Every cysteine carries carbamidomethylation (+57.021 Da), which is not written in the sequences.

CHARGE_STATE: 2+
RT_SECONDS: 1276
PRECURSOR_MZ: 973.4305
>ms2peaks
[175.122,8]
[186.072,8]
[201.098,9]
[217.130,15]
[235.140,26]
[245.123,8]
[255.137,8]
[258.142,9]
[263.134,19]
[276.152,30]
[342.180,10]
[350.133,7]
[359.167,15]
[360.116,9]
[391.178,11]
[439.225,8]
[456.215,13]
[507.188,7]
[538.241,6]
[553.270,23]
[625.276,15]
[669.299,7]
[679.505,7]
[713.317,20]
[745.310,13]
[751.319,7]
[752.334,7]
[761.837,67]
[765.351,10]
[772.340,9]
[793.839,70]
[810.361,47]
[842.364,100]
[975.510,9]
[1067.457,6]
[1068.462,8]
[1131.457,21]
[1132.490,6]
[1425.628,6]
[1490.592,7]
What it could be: {"YVPPPFNPDM[+15.9949]FSFDEK": 0.98}
Modified residues: oxidation on M10 | Chemical formula: C92H124N18O27S | Theoretical neutral mass: 1944.8604 Da | Precursor error: -7.2 ppm | Explained intensity: 84% | From protein: Albumin (ALB, P19121) | Location: 525-540 | Neutral mass: 1944.846 Da | Order not shown by the fragments: Y1-V2, P5-N7, P8-M10, E15-K16
Annotated peaks:
a2: 235.140
b2-H2O: 245.123
y2-H2O: 258.142
b2: 263.134
y2: 276.152
b3-H2O: 342.180
int. SFD: 350.133
int. PFN: 359.167
int. PDM[+15.9949]: 360.116
y3: 391.178
b4-H2O: 439.225
int. PPFN: 456.215
int. PDM[+15.9949]F: 507.188
y4: 538.241
int. PPPFN: 553.270
y5: 625.276
y12-CH4SO^2: 713.317
y12^2: 745.310
y13-CH4SO^2: 761.837
y6: 772.340
y13^2: 793.839
y14-CH4SO^2: 810.361
y14^2: 842.364
y9-CH4SO: 1067.457
y9-CH4SO 13C: 1068.462
y9: 1131.457
y12-CH4SO: 1425.628

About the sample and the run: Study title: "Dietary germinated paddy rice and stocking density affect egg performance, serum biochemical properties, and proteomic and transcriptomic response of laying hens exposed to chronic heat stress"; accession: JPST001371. Sample from Gallus gallus. Sample details: strain: Hy-line Brown; material: serum; heat stress: chronic cyclic 27-35 °C; method: nanoLC-MS/MS Q-TOF positive mode. Protease used: trypsin.